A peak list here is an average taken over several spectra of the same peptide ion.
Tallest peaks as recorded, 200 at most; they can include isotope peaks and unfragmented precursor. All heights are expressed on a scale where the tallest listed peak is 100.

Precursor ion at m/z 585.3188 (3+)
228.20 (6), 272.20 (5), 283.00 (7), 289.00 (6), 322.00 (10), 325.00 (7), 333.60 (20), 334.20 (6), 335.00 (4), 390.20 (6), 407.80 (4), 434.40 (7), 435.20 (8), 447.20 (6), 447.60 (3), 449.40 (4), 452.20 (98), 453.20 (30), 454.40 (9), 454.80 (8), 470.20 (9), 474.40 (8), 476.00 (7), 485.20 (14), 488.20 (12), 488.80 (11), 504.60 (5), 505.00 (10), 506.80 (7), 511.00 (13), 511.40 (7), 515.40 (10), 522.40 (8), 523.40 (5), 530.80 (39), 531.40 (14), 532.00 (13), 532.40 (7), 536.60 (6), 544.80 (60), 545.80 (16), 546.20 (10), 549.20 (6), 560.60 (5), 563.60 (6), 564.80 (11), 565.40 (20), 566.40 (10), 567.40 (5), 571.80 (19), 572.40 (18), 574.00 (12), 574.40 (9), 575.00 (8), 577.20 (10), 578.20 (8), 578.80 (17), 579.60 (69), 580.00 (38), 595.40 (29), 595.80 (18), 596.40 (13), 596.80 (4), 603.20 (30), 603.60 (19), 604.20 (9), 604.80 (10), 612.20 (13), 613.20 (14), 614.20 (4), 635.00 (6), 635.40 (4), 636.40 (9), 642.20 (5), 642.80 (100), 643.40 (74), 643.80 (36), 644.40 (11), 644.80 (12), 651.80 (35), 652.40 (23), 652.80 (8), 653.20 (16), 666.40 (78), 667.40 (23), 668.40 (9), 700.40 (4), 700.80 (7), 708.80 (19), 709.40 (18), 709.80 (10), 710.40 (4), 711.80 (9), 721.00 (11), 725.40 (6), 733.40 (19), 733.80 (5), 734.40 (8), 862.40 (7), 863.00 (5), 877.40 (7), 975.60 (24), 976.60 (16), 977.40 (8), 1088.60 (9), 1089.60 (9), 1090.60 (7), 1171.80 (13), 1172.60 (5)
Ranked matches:
1. Q[Gln->pyro-Glu]LLNC[Carbamidomethyl]LHIITLYNR: 99%
Calculated mass: 1752.9345 Da; Bonds covered: 8 of 13; Order not shown by the fragments: Q1-L3, N4-C5, L11-Y12, N13-R14
Annotated peaks: [(565.40, "y4"), (666.40, "y5"), (515.40, "y8^2"), (571.80, "y9^2"), (708.80, "y11^2"), (612.20, "b5"), (725.40, "b6"), (862.40, "b7"), (975.60, "b8"), (488.20, "b8^2"), (1088.60, "b9"), (544.80, "b9^2"), (595.80, "b10^2"), (733.40, "b12^2"), (272.20, "y2-17"), (452.20, "y3 or b4"), (642.80, "b11-18^2 or y10-18^2"), (651.80, "y10^2 or b11^2"), (579.60, "precursor-18^3"), (667.40, "y5 iso1"), (976.60, "b8 iso1")]

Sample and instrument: The sample derives from Danio rerio. Fragmented using CID. The fragment scans are low resolution (about ±0.5 m/z).